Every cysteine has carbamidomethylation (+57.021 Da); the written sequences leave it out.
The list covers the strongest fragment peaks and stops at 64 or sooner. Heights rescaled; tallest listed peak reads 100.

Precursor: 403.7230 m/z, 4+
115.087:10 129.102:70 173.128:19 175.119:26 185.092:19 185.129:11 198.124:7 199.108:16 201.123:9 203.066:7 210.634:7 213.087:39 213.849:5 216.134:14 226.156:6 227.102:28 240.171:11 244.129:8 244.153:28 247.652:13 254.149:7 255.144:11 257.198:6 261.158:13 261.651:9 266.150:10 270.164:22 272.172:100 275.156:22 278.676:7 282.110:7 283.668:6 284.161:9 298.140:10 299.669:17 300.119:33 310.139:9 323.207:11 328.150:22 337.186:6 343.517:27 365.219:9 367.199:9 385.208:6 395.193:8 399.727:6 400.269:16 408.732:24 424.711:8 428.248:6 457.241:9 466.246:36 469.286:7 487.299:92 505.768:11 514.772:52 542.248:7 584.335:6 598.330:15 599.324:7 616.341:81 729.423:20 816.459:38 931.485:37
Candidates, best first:
  KKPETPDSLESKPR: secure
Modified residues: none
Molecular formula: C69H118N20O24
Calculated monoisotopic mass: 1610.8628 Da
Matched intensity: 82%
Bonds covered: 10 of 13
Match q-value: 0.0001
Source protein: Tubby-related protein 1 (Tulp1, Q9Z273)
Position in protein: 44-57
Peaks accounted for: y(1) (175.119); y(2) (272.172); y(3) (400.269); y(4) (487.299); y(4) 2+ (244.153); y(5) (616.341); y(6) (729.423); y(6) 2+ (365.219); y(7) (816.459); y(7) 2+ (408.732); y(8) (931.485); y(8) 2+ (466.246); y(9) 2+ (514.772); y(9) 3+ (343.517); b(2) (257.198); b(2) 2+ (129.102); b(5) (584.335); y(2)-NH3 (255.144); y(4)-H2O (469.286); y(5)-H2O (598.330); y(5)-H2O 2+ (299.669); y(7)-H2O 2+ (399.727); y(8)-H2O 2+ (457.241); y(9)-H2O 2+ (505.768); b(2)-NH3 (240.171); b(5)-H2O 2+ (283.668); b(5)-NH3 2+ (284.161); internal SL-CO (173.128); internal PD-CO (185.092); internal SK-H2O (198.124); internal TP (199.108); internal SL (201.123); internal DS (203.066); internal PD (213.087); internal SK (216.134); internal KP (226.156); internal PE (227.102); internal PDS-H2O (282.110); internal PDS (300.119); internal PET-H2O (310.139); internal PET (328.150); internal PDSLE (542.248)

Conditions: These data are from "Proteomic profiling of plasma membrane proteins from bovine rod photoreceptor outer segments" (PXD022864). The study covers Bos taurus and Mus musculus. Experimental condition: material: retina serial section; section number: 6. Cleavage enzyme: trypsin. Which instrument and fragmentation? Q Exactive HF and HCD.